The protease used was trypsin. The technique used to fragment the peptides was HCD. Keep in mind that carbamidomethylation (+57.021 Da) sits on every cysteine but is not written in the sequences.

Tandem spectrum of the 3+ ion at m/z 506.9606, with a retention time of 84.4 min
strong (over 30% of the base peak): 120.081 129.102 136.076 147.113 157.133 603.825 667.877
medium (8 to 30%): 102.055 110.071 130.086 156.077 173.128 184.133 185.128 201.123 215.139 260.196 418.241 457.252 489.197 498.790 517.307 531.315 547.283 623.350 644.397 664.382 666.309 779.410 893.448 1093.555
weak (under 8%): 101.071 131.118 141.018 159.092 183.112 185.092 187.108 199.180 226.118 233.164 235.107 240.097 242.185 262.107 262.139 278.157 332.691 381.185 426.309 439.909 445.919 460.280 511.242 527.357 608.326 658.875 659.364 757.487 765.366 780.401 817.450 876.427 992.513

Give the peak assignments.
y1 (147.113), y2 (262.139), y3 (418.241), y4 (517.307), y5 (664.382), y5^2 (332.691), y6 (779.410), y7 (893.448), y8 (992.513), y9 (1093.555), y9^2 (547.283), y10^2 (603.825), y11^2 (667.877), b2 (185.128), b4 (426.309), b5 (527.357), y1-H2O (129.102), y1-NH3 (130.086), y7-NH3 (876.427), y11-H2O^2 (658.875), y11-NH3^2 (659.364), a2 (157.133), internal-TV-CO (173.128), internal-TV-H2O (183.112), internal-TV (201.123), internal-LT (215.139), internal-IK (242.185), imm F (120.081)

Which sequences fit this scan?
AIKLTVNDFVRDK (confidence 99%)

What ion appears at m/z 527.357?
For m/z 527.357, the assignment is b5: the first 5 residues (AIKLT), charge 1+.

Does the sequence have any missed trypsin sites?
The enzyme failed to cut after K3 and R11, giving a count of 2.